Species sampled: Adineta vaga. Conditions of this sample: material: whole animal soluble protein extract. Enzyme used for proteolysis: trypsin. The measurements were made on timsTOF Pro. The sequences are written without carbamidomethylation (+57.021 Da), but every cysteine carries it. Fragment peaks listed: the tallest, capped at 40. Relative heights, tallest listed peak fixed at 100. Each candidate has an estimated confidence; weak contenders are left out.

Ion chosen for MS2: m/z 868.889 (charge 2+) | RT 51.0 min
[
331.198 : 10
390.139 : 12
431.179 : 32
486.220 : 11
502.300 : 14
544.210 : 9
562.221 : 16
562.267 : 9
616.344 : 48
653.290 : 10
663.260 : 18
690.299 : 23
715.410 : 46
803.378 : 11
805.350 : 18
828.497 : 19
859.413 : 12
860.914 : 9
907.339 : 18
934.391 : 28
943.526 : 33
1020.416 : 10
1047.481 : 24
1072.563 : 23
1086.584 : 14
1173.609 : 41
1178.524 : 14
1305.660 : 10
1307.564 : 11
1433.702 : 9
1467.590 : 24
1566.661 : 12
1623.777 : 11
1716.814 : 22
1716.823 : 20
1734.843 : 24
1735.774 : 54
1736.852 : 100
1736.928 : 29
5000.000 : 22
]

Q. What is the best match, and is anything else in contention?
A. {"VAVCEMLENEASCPK": "98%"}

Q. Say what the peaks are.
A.
y5: 562.267
y7: 805.350
y8: 934.391
y9: 1047.481
y10: 1178.524
y11: 1307.564
y12: 1467.590
y13: 1566.661
b6: 690.299
b7: 803.378
Likely also present: TAEEMTEDIVNNQIK (2+, m/z 867.92): b4 431.179, y4 502.300, b5 562.221, y5 616.344, y6 715.410, y7 828.497, b8 907.339, y8 943.526, b9 1020.416, y9 1072.563, y10 1173.609, y12 1433.702